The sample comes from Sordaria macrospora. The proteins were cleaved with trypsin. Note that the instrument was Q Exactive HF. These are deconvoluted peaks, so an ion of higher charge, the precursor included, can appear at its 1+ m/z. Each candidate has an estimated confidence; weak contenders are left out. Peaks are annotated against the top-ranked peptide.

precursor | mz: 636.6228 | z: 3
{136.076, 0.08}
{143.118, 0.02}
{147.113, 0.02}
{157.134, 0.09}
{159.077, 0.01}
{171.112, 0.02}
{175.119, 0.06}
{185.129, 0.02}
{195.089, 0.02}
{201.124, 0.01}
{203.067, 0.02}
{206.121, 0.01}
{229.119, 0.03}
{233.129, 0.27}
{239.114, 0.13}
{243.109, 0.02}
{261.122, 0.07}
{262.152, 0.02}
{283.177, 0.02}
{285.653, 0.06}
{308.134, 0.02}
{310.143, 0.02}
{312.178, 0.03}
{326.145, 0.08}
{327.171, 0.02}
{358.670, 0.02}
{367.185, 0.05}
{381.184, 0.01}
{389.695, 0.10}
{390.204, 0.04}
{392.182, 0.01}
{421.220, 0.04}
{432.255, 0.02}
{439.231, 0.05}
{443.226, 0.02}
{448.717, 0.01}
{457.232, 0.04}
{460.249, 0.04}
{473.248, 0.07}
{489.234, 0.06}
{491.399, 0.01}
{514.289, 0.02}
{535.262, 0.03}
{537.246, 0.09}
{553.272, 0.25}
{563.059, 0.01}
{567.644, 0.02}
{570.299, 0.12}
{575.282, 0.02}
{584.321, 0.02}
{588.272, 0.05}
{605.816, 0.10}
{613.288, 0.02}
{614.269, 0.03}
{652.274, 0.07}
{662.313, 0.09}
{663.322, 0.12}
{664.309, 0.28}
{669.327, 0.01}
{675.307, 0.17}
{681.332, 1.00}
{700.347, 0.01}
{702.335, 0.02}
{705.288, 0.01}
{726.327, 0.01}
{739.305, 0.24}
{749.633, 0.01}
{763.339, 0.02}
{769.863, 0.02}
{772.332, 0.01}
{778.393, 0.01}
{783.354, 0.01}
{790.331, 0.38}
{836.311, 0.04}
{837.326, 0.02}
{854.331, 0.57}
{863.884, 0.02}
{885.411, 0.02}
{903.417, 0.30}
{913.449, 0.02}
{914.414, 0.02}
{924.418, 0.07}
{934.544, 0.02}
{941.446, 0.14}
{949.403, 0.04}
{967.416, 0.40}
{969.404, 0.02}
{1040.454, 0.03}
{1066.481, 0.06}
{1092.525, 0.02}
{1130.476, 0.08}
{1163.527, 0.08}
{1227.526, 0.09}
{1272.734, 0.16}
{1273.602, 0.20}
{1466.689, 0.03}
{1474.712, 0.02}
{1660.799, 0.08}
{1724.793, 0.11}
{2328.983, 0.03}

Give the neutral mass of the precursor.
It comes to 1906.847 Da, via (m/z − 1.00728) × 3.

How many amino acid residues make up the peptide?
16 amino acid residues.

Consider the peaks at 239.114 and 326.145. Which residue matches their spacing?
Delta = 87.031; match: serine (S) (residue mass 87.032).

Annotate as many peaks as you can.
m/z 136.076: imm(Y)
m/z 175.119: y1
m/z 201.124: internal-SL
m/z 203.067: internal-DS
m/z 229.119: internal-LD
m/z 233.129: internal-PY-CO
m/z 239.114: b2
m/z 243.109: internal-NQ
m/z 261.122: internal-PY
m/z 262.152: y2
m/z 308.134: b3-H2O
m/z 326.145: b3
m/z 381.184: b7-NH3²⁺
m/z 389.695: b7²⁺
m/z 392.182: internal-YLD
m/z 421.220: b4-H2O
m/z 439.231: b4
m/z 443.226: internal-SLNQ
m/z 473.248: y4-CH4SO
m/z 489.234: internal-PYLD
m/z 535.262: b5-H2O
m/z 537.246: y4
m/z 553.272: b5
m/z 588.272: y5-CH4SO
m/z 614.269: y10²⁺
m/z 652.274: y5
m/z 663.322: b6-H2O
m/z 664.309: b6-NH3
m/z 675.307: y6-CH4SO
m/z 681.332: b6
m/z 739.305: y6
m/z 778.393: b7
m/z 783.354: y13-NH3²⁺
m/z 790.331: y7-CH4SO
m/z 854.331: y7
m/z 903.417: y8-CH4SO
m/z 913.449: a8
m/z 924.418: b8-NH3
m/z 941.446: b8
m/z 949.403: y8-H2O
m/z 967.416: y8
m/z 1066.481: y9-CH4SO
m/z 1130.476: y9
m/z 1163.527: y10-CH4SO
m/z 1227.526: y10

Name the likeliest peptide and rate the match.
{"THSLNQPYLDSDM(+15.99)QSR": "99%"}

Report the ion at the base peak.
mz=681.332; ion=b6; description=the first 6 residues (THSLNQ), charge 1+

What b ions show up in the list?
b2, b3, b4, b5, b6, b7 and b8.

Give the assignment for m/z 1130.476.
m/z 1130.476 is labelled y9, which refers to the last 9 residues (YLDSDMQSR), charge 1+.